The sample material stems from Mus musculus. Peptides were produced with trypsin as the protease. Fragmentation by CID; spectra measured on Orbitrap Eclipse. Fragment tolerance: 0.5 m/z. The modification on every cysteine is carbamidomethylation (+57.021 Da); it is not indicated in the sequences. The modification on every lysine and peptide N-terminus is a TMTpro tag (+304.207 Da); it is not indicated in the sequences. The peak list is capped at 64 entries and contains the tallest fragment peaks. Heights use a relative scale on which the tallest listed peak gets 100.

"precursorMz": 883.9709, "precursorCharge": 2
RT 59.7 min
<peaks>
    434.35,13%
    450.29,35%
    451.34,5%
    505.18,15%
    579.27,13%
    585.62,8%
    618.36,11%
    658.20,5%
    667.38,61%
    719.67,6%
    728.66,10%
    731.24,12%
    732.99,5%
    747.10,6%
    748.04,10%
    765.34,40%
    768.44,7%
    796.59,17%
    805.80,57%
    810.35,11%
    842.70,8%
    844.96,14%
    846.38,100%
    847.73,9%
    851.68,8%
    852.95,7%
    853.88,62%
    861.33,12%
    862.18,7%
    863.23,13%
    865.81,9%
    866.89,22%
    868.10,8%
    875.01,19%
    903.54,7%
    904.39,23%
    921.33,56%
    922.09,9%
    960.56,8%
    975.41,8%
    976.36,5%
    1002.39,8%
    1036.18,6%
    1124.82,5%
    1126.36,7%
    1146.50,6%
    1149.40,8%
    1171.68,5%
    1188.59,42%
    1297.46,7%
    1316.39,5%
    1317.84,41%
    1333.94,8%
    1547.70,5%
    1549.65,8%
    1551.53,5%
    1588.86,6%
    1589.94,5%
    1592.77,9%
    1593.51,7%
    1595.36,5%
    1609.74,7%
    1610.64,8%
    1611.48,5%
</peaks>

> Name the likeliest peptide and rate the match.
1) EALIDRGEEFAGR	firm, 99%

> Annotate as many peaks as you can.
{"y4": 450.29, "y5": 579.27, "y7": 765.34, "y8": 921.33, "y10": 1149.40, "y12²⁺": 667.38, "b1": 434.35, "b2": 505.18, "b3": 618.36, "b4": 731.24, "b5": 846.38, "b6": 1002.39, "b8": 1188.59, "b9": 1317.84, "b12": 1592.77, "y8-H2O": 903.54, "y8-NH3": 904.39, "b8-NH3": 1171.68, "precursor-H2O²⁺": 875.01, "y4 13C": 451.34}

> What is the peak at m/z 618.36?
m/z 618.36 is b3: the first 3 residues (EAL), charge 1+.